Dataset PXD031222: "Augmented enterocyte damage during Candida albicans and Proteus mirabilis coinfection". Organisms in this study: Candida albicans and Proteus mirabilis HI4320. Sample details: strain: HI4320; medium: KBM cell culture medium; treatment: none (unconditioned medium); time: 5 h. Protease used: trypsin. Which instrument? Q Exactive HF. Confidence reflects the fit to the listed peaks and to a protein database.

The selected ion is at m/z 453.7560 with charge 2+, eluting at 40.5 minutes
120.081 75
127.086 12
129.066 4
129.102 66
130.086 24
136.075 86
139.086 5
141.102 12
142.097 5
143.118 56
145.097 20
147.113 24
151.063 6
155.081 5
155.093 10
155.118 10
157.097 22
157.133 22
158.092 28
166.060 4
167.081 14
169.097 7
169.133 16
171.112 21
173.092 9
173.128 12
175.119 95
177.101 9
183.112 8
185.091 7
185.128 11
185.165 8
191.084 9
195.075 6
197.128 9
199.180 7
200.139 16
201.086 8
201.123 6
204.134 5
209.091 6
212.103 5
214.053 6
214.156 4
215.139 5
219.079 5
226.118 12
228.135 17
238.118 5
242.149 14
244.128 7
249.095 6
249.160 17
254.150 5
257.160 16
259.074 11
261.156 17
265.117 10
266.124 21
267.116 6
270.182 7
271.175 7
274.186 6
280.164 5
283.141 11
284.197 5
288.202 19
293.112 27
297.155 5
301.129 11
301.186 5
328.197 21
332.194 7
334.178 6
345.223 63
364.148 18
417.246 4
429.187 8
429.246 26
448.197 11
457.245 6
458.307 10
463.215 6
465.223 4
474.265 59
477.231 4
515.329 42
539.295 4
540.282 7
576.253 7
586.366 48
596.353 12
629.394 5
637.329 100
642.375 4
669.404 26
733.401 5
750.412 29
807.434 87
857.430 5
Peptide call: VGLYEAVR, probability 0.99
Molecular formula: C41H67N11O12; Theoretical neutral mass: 905.4971 Da; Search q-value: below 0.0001; Species: Proteus mirabilis; Precursor neutral mass: 905.497 Da; Order taken from the database: none
What each peak is: [(129.102, "a2"), (136.075, "immonium Y"), (139.086, "b2-18"), (143.118, "internal-GL-28"), (157.097, "b2"), (158.092, "y1-17"), (171.112, "internal-GL"), (175.119, "y1"), (201.086, "internal-EA"), (257.160, "y2-17"), (265.117, "internal-YE-28"), (270.182, "b3"), (274.186, "y2"), (293.112, "internal-YE"), (328.197, "y3-17"), (334.178, "internal-GLY"), (345.223, "y3"), (364.148, "internal-YEA"), (463.215, "internal-GLYE"), (474.265, "y4"), (477.231, "internal-LYEA"), (637.329, "y5"), (750.412, "y6"), (807.434, "y7")]
Likely co-fragmented peptide: ATM[+15.9949]AGLGLR/2 at m/z 453.25, with b2 173.092, y2 288.202, y4 458.307, y5 515.329, y6 586.366, y7 733.401